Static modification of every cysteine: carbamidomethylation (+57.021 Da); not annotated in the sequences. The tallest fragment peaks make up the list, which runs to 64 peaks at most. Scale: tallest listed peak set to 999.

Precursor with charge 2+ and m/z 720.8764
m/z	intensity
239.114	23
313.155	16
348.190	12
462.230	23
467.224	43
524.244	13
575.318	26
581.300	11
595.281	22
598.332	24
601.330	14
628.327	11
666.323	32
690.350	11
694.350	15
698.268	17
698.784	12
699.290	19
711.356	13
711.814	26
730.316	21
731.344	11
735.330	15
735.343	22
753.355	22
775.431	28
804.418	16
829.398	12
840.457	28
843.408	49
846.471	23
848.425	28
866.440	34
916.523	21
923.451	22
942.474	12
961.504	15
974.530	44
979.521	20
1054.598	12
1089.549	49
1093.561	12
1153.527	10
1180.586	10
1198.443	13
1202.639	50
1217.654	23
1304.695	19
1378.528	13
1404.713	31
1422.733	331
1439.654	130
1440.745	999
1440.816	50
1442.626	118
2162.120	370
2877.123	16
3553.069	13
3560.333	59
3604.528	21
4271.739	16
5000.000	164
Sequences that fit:
1. HTLDGAASLLNSNK: 0.65
2. HTLDGAASLINSNK: 0.35
Peak labels (best match):
| m/z | ion |
|---|---|
| 239.114 | b2 |
| 348.190 | y3 |
| 462.230 | y4 |
| 467.224 | b4 |
| 524.244 | b5 |
| 575.318 | y5 |
| 595.281 | b6 |
| 666.323 | b7 |
| 735.343 | b8-H2O |
| 753.355 | b8 |
| 775.431 | y7 |
| 846.471 | y8 |
| 848.425 | b9-H2O |
| 866.440 | b9 |
| 961.504 | b10-H2O |
| 974.530 | y10 |
| 979.521 | b10 |
| 1089.549 | y11 |
| 1093.561 | b11 |
| 1180.586 | b12 |
| 1202.639 | y12 |
| 1440.745 | parent |

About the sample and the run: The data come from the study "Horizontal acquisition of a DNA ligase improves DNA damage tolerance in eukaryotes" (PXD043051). Taxonomy: Adineta vaga. Experimental condition: material: whole animal soluble protein extract. The proteins were cleaved with trypsin. MS instrument: timsTOF Pro.